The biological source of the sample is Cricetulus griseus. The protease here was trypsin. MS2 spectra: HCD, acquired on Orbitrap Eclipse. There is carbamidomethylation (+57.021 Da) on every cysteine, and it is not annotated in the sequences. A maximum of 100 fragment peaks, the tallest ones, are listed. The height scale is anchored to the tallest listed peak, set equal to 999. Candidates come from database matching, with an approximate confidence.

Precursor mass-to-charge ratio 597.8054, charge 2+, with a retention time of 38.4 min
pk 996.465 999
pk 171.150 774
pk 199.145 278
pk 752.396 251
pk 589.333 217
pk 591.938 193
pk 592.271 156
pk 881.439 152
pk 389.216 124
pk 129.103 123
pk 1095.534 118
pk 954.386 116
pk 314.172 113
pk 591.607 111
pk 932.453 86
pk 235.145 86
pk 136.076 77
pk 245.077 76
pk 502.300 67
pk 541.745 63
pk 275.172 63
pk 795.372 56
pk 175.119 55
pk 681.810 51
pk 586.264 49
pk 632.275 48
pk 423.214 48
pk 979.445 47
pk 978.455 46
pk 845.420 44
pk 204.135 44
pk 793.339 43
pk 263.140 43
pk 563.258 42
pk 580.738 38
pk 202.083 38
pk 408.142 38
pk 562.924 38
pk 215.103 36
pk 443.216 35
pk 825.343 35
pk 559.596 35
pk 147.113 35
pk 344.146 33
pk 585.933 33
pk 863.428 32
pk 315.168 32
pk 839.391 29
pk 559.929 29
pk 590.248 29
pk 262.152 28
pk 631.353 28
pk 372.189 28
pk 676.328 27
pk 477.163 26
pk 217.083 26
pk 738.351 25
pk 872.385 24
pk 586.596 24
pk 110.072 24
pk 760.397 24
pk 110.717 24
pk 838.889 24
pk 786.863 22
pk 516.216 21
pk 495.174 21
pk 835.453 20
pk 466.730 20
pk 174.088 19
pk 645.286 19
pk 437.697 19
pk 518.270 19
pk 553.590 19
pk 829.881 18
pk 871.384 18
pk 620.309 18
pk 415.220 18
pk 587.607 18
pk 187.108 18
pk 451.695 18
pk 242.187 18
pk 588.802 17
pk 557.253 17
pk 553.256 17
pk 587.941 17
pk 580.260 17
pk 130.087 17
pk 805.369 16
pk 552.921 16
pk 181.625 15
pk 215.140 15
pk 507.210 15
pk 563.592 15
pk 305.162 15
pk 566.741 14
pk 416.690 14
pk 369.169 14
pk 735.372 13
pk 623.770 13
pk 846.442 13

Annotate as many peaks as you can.
y1+ +K: 147.113
y2+ +G: 204.135
y3+ +A: 275.172
y4+ +N: 389.216
y5+ +L: 502.300
y6+ +S: 589.333
y7+ +Y: 752.396
y8+ +E: 881.439
y9+ +D: 996.465
y10+ +V: 1095.534
b2+ +VV: 199.145
b3+ +D: 314.172
b4+ +E: 443.216
y1-H2O+: 129.103
y1-NH3+: 130.087
y2-NH3+: 187.108
y4-NH3+: 372.189
y7-NH3+: 735.372
y8-H2O+: 863.428
y9-H2O+: 978.455
y9-NH3+: 979.445
a2+: 171.150
a4+: 415.220
prec-H2O++: 588.802
int(VD): 215.103
int(DE-CO): 217.083
int(DE): 245.077
int(SLN): 315.168
int(VDE): 344.146
int(DEY): 408.142
int(DEYS): 495.174
int(VDEY): 507.210
immonium Y: 136.076

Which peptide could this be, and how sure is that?
VVDEYSLNAGK (very strong)

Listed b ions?
b2, b3 and b4.

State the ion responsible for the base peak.
For m/z 996.465, the assignment is y9+: the last 9 residues (DEYSLNAGK), charge 1+.

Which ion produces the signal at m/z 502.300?
At m/z 502.300 the ion is y5+, which denotes the last 5 residues (LNAGK), charge 1+.

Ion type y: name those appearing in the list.
y1, y2, y3, y4, y5, y6, y7, y8, y9 and y10.